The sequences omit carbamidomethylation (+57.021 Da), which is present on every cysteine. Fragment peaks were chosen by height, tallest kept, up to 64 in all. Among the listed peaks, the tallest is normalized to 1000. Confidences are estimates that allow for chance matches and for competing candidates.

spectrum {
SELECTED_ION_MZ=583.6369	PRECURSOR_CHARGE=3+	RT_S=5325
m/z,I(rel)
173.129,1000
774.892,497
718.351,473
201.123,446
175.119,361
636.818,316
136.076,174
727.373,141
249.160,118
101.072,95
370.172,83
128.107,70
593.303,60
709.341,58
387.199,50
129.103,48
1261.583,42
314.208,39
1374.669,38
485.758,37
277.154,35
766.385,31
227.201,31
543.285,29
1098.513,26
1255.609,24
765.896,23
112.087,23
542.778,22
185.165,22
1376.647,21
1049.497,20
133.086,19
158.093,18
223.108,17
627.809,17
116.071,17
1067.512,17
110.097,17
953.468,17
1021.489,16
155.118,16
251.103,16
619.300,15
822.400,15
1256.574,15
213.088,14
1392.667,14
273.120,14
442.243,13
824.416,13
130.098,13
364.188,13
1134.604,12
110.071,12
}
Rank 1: TVIYSTNSRPSGVPDR
Conf.: very high
Modifications: none
Formula: C74H121N23O26
Calculated mass: 1747.8853 Da
Precursor error: +2.0 ppm
Share of listed intensity explained: 86%
Bonds covered: 11 of 15
From protein: Ig-like domain-containing protein (A0A8P0TBZ8)
Location: 66-81
Organism: Canis lupus
Precursor neutral mass: 1747.889 Da
Residues whose order the peaks leave open: T1-V2, P10-S11, G12-V13, P14-D15
Fragment matches: 173.129 a_2; 774.892 y_14++; 718.351 y_13++; 201.123 b_2; 175.119 y_1; 636.818 y_12++; 136.076 Imm-Y; 727.373 y_7; 249.160 int IY-CO; 370.172 y_3-NH3; 593.303 y_11++; 709.341 y_13-H2O++; 387.199 y_3; 314.208 b_3; 485.758 y_9++; 277.154 int IY; 766.385 y_14-NH3++; 543.285 y_5; 1255.609 y_12-NH3; 112.087 Imm-R-NH3; 542.778 y_10++; 158.093 y_1-NH3; 223.108 int YS-CO; 627.809 y_12-H2O++; 251.103 int YS; 213.088 int PD; 273.120 y_2-NH3; 442.243 y_8++; 364.188 y_7++

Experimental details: The analysed material came from Canis lupus familiaris. Recorded for this sample: material: serum; extract: SCX elution 100 mM NH4HCO3. Digestion protease: trypsin. Spectra were acquired on Q Exactive.